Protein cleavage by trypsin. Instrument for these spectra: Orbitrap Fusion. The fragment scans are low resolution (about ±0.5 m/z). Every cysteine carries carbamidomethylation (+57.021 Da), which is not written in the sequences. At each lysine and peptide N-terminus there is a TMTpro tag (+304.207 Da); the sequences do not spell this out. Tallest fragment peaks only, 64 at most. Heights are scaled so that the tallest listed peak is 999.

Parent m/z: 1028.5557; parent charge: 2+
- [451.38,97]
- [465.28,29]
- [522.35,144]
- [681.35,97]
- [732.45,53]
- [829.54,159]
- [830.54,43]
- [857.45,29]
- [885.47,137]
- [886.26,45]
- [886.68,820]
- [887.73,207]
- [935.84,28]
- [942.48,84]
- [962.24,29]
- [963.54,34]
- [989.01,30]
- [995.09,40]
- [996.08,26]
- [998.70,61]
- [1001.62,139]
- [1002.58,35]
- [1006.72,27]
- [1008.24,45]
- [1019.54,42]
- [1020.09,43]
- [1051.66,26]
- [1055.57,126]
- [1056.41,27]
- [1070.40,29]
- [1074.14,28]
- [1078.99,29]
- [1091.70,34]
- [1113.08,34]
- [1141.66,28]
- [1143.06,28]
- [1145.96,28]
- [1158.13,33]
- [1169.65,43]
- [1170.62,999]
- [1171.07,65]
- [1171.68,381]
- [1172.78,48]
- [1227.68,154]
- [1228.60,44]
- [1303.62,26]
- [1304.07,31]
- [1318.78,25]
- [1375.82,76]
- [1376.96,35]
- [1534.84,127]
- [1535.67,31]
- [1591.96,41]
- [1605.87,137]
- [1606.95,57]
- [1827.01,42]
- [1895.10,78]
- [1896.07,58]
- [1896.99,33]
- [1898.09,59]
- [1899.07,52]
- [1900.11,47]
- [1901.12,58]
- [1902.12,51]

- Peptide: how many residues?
  Its length is 14 residues.

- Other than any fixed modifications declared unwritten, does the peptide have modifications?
  The answer is no.

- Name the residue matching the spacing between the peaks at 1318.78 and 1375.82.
  With a residue mass of 57.02, glycine (G) matches the gap of 57.04.

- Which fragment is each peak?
  451.38  y1+
465.28  b1+
522.35  y2+
681.35  b3+
732.45  y4+
829.54  y5+
830.54  y5+ 13C
857.45  a5+
885.47  b5+
886.68  y6+
887.73  y6+ 13C
942.48  b6+
1001.62  y7+
1002.58  y7+ 13C
1055.57  b7+
1056.41  b7+ 13C
1170.62  b8+
1227.68  b9+
1228.60  b9+ 13C
1318.78  y10+
1375.82  y11+
1376.96  y11+ 13C
1534.84  b12+
1535.67  b12+ 13C
1591.96  y13+
1605.87  b13+
1606.95  b13+ 13C

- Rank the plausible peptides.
  CSEGFGIDGPPIAK
Confidence: secure

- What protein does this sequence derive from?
  Complement factor H (CFH, H9H3P6), residues 959 to 972; it is shared, with other genes numbering 1.

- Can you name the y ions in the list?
  y1, y2, y4, y5, y6, y7, y10, y11 and y13.

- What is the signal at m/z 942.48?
  The identity of the m/z 942.48 peak is b6+: the first 6 residues (CSEGFG), charge 1+.